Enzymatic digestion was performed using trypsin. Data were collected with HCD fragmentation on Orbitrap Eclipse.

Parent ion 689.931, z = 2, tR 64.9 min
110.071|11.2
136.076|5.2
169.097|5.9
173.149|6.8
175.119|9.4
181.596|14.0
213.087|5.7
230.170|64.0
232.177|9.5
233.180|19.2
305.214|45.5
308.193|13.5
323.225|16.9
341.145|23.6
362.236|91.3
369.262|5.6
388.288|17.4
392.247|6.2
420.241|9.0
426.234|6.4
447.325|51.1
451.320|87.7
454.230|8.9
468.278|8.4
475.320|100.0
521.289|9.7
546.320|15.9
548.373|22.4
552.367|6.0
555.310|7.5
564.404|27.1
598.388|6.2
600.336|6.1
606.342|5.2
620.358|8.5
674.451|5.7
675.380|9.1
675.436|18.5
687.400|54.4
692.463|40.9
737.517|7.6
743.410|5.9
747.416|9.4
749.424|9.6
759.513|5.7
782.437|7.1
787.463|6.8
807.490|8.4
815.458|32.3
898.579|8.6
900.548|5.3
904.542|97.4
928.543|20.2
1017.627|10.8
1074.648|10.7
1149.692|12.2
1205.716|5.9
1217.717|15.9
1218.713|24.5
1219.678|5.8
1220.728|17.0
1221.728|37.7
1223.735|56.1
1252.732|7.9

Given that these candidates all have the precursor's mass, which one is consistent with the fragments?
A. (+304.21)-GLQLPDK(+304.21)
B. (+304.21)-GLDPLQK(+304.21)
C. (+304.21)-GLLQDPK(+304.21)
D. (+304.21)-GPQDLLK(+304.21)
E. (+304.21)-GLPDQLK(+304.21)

Result: E, (+304.21)-GLPDQLK(+304.21).

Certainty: 0.99
Peak identities:
  451.320 y1
  564.404 y2
  692.463 y3
  807.490 y4
  904.542 y5
  1017.627 y6
  362.236 b1
  475.320 b2
  687.400 b4
  815.458 b5
  928.543 b6
  674.451 y3-H2O
  675.436 y3-NH3
  447.325 a2
  787.463 a5
  900.548 a6
  213.087 PD internal
  341.145 PDQ internal
  454.230 LPDQ internal
  305.214 whole tag